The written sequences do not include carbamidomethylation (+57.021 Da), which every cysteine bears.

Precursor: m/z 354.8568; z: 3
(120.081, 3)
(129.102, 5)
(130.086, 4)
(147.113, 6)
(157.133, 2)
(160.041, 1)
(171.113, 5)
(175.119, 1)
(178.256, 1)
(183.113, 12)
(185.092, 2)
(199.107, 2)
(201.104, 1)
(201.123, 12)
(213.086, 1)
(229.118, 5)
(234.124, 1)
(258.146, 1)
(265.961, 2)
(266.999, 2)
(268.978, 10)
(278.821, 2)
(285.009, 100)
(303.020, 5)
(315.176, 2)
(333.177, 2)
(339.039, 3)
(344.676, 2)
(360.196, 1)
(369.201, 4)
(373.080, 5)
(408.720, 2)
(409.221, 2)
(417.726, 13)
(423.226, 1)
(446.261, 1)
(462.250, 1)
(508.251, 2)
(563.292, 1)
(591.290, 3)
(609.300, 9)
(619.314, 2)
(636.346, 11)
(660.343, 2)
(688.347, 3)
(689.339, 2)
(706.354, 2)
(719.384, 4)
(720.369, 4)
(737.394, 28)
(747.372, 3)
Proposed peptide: LDPTGRFEK (confidence 0.99)
Formula: C47H75N13O15
Calculated mass: 1061.5506 Da
Intensity explained: 36%
Cleavages seen: 5 of 8
Source protein: 2,4-dienoyl-CoA reductase [(3E)-enoyl-CoA-producing], mitochondrial (Decr1, Q9CQ62)
Peaks accounted for:
mz,ion
120.081,immonium F
129.102,y1-18
130.086,y1-17
147.113,y1
201.123,a2
229.118,b2
258.146,y2-18
278.821,y7^3
315.176,internal TGR
360.196,y6-18^2
369.201,y6^2
408.720,y7-18^2
417.726,y7^2
423.226,y3
619.314,y5-17
636.346,y5
719.384,y6-18
720.369,y6-17
737.394,y6

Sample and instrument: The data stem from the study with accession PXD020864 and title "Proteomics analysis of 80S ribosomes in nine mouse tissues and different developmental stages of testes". The origin of the sample is Mus musculus. The study profiles the protein composition of 80S monosomes purified from nine adult mouse tissues to look for tissue-specific ribosome heterogeneity. It also profiles testes at 1, 2, 3 and 4 weeks after birth to follow ribosome composition during testis development. Sample conditions: material: liver; time: adult; extract: 80S ribosome (monosome) proteins. Proteins were subjected to digestion with trypsin. Instrument: Orbitrap Fusion Lumos; fragmentation: HCD.